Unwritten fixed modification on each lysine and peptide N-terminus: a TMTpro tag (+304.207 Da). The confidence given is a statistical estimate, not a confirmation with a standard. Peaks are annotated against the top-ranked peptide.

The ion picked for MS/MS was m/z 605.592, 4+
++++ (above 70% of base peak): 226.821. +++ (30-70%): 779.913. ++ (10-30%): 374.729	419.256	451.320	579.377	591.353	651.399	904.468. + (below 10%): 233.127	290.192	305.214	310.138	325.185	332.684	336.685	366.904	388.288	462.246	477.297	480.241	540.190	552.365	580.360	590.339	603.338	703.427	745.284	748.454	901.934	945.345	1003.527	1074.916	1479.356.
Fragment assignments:
whole tag	305.214
y4++	374.729
y1	451.320
b3++	477.297
y2	580.360
b5++	591.353
y3	651.399
y4	748.454
b8++	779.913
Proposed sequence: TKDLDFDDLPAEK
Estimated confidence: confident, 99%
Molecular formula: C90[13C]21H178N18[15N]6O34 | Calculated mass: 2418.3464 Da | Intensity explained: 36% | Bonds covered: 7 of 12 | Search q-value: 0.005 | From protein: Lipoprotein (Bd1205, Q6MNN9) | Residues: 21-33 | Taxon: Bdellovibrio bacteriovorus | Precursor neutral mass: 2418.339 Da | Order taken from the database: T1-D3, L4-D5, F6-D8

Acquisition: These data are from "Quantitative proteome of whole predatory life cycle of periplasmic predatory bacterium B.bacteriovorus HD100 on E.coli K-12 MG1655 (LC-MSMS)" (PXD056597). Species sampled: Bdellovibrio bacteriovorus HD100. Protein digestion was performed with trypsin. Measurements were performed with Orbitrap Fusion Lumos as the instrument.